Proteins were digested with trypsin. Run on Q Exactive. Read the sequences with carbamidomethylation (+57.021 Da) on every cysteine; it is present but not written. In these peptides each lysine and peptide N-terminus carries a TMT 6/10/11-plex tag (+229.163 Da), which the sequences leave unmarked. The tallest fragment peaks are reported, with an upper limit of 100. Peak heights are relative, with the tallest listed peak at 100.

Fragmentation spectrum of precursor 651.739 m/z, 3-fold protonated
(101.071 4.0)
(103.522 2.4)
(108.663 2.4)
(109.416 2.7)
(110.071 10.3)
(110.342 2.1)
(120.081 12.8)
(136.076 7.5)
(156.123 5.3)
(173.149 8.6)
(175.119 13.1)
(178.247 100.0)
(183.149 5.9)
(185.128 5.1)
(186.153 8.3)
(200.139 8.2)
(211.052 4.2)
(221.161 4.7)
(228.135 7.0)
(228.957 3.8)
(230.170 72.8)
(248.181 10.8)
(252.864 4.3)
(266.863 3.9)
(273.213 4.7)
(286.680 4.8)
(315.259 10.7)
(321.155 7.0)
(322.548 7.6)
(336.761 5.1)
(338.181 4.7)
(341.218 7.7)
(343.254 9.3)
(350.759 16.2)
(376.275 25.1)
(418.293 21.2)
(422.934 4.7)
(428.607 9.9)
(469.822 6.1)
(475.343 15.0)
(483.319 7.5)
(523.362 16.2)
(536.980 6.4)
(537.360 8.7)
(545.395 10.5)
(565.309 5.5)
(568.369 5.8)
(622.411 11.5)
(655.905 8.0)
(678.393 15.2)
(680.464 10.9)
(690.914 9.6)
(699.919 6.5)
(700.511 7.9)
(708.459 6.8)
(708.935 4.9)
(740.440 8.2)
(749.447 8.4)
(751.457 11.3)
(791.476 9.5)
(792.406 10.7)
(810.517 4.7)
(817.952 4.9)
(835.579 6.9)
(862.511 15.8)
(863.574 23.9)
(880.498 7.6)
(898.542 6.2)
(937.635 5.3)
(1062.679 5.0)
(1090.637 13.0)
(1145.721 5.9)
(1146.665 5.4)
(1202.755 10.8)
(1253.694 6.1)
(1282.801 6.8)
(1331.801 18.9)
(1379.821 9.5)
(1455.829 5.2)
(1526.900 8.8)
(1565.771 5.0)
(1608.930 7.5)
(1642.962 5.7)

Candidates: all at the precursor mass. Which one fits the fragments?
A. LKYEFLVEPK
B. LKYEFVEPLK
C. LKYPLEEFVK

Select C (LKYPLEEFVK). Matched b and y ion counts: 7 for A, 7 for B and 14 for C.

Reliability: near certain, 99%
Assignments:
376.275 y1
475.343 y2
622.411 y3
751.457 y4
880.498 y5
1090.637 y7
1253.694 y8
343.254 b1
700.511 b2
350.759 b2++
863.574 b3
537.360 b5++
1202.755 b6
1331.801 b7
315.259 a1
835.579 a3
120.081 immonium F
136.076 immonium Y
230.170 intact tag